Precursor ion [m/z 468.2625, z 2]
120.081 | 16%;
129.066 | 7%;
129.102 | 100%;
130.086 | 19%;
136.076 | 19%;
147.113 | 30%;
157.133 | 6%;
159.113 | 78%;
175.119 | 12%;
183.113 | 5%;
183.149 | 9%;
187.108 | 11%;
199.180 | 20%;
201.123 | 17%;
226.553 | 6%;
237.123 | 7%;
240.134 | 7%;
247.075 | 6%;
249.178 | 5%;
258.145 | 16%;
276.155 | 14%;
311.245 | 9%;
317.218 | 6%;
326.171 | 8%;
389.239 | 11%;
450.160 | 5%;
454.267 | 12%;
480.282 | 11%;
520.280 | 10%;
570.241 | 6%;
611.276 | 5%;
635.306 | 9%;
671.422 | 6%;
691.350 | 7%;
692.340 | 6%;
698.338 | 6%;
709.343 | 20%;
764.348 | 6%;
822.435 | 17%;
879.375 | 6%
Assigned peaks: y1+ +K at 147.113, y3+ +GI at 317.218, y4+ +Y at 480.282, y7+ +LND at 822.435, y1-H2O+ at 129.102, y1-NH3+ at 130.086, a2+ at 199.180, internal NDYG at 450.160, imm. Y at 136.076
Peptide call: ILNDYGIK (confidence 40%); LLNDYGLK (confidence 40%); ILNDYGLK (confidence 20%)
Probably mixed in: SVKPLDEDMLEK [z=3] - b2+ at 187.108, y2+ at 276.155, y3+ at 389.239, y4+ at 520.280, y5+ at 635.306, y6+ at 764.348, y7+ at 879.375

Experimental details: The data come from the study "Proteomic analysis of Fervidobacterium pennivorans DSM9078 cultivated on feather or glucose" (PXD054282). Sampled organism(s): Fervidobacterium pennivorans DSM 9078. Recorded for this sample: strain: DSM 9078; genome: CP003260. The proteins underwent trypsin digestion. The peptides were measured on Orbitrap Exploris 480.